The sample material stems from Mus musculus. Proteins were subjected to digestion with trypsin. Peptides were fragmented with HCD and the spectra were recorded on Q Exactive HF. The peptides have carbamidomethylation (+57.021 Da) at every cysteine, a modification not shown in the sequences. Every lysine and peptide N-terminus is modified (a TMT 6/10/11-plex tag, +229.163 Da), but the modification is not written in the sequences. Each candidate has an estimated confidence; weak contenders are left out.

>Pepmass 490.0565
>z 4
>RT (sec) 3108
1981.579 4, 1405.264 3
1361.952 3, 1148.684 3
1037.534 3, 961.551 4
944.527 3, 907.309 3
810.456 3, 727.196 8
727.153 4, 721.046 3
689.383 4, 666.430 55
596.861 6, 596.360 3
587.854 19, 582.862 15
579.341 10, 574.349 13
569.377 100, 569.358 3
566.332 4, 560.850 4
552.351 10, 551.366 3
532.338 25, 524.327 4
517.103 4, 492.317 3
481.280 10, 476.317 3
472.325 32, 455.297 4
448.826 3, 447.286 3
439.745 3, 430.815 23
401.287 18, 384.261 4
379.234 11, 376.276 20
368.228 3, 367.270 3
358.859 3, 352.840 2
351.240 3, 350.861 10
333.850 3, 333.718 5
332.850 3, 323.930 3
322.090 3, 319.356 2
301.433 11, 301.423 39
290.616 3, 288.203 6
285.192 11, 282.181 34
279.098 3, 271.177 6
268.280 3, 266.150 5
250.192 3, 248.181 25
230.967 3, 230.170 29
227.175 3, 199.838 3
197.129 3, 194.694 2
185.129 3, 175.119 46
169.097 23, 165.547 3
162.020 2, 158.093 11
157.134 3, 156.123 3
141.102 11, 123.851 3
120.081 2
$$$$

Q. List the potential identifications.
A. RRGPPGAGLTVPPALLR
Posterior probability: 99%
Not ruled out: -

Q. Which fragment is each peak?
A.
141.10 → internal PA-CO
157.13 → internal AL-CO
158.09 → y1-NH3
169.10 → internal PA
175.12 → y1
185.13 → internal AL
197.13 → internal VP
227.18 → internal LL
230.17 → cleaved tag
266.15 → internal PPA
271.18 → y2-NH3
282.18 → internal PAL
285.19 → y5++
288.20 → y2
333.72 → y6++
379.23 → internal PPAL
384.26 → y3-NH3
401.29 → y3
455.30 → y4-NH3
472.33 → y4
481.28 → b8-NH3++
492.32 → internal PPALL
552.35 → y5-NH3
569.38 → y5
574.35 → y12-NH3++
582.86 → y12++
587.85 → b10-H2O++
596.86 → b10++
666.43 → y6
961.55 → b8-NH3

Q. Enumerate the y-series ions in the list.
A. y1, y2, y3, y4, y5, y6 and y12.

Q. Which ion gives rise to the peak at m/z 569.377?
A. It is y5 at m/z 569.377: the last 5 residues (PALLR), charge 1+.